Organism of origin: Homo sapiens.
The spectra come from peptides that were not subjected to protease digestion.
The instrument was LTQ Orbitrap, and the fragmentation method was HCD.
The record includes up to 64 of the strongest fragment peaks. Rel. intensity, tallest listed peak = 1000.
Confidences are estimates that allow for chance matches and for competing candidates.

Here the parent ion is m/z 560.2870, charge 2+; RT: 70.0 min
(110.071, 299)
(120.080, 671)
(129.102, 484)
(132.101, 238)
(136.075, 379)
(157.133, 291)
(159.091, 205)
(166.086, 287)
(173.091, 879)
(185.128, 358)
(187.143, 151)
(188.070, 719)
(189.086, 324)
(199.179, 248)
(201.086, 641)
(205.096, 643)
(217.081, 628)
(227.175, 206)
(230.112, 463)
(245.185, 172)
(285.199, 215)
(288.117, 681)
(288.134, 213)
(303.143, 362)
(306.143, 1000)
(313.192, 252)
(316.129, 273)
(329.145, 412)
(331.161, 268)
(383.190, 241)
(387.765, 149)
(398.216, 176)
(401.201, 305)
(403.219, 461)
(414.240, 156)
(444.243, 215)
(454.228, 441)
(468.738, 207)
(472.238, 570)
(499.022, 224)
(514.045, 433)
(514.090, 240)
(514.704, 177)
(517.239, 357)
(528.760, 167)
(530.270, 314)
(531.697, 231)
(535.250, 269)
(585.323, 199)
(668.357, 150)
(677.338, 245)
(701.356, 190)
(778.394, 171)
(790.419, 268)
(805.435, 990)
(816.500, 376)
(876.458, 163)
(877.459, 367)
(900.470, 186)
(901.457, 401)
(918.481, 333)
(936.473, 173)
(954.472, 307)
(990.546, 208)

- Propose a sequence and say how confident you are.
  SEALALTQTW (confidence 99%)

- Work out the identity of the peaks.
  205.10: y1, 306.14: y2, 535.25: y4, 217.08: b2, 288.12: b3, 401.20: b4, 472.24: b5, 585.32: b6, 288.13: y2-H2O, 517.24: y4-H2O, 701.36: y6-H2O, 383.19: b4-H2O, 454.23: b5-H2O, 668.36: b7-H2O, 189.09: a2, 444.24: a5, 331.16: int TQT, 159.09: imm W

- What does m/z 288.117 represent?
  That's b3 at m/z 288.117, in other words the first 3 residues (SEA), charge 1+.

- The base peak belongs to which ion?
  Assignment for m/z 306.143: y2, i.e. the last 2 residues (TW), charge 1+.